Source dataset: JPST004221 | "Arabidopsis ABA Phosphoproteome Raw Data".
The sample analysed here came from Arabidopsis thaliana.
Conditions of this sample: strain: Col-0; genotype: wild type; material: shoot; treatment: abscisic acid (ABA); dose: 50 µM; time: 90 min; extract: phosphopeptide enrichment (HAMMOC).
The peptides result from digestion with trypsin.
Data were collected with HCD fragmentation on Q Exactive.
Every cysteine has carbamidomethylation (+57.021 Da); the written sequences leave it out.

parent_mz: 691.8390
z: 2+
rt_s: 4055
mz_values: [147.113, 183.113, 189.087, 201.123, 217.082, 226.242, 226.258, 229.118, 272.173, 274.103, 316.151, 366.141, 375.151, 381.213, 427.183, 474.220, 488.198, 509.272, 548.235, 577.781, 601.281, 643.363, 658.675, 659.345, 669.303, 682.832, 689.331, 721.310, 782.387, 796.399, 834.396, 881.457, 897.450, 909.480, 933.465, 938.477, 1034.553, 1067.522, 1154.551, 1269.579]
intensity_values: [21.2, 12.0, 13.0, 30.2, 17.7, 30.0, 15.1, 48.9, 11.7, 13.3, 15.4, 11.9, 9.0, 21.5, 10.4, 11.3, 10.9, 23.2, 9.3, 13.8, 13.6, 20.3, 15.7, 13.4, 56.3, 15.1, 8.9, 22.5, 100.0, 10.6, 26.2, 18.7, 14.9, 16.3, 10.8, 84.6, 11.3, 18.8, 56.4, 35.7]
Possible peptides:
1. IDSEGVLCGASFK	0.99
Chemical formula: C59H95N15O21S
Calculated monoisotopic mass: 1381.6548 Da
Share of listed intensity explained: 68%
Bonds covered: 10 of 12
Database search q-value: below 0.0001
Residues whose order the peaks leave open: G9-A10, S11-F12
Identified fragments:
  147.113 y1 +K
  381.213 y3 +SF
  509.272 y5 +GA
  669.303 y6 +C
  782.387 y7 +L
  881.457 y8 +V
  938.477 y9 +G
  1067.522 y10 +E
  1154.551 y11 +S
  577.781 y11++
  1269.579 y12 +D
  229.118 b2 +ID
  316.151 b3 +S
  601.281 b6 +EGV
  427.183 b4-H2O
  201.123 a2
  682.832 precursor-H2O++
  189.087 int(SE-CO)
  217.082 int(SE)
  274.103 int(SEG)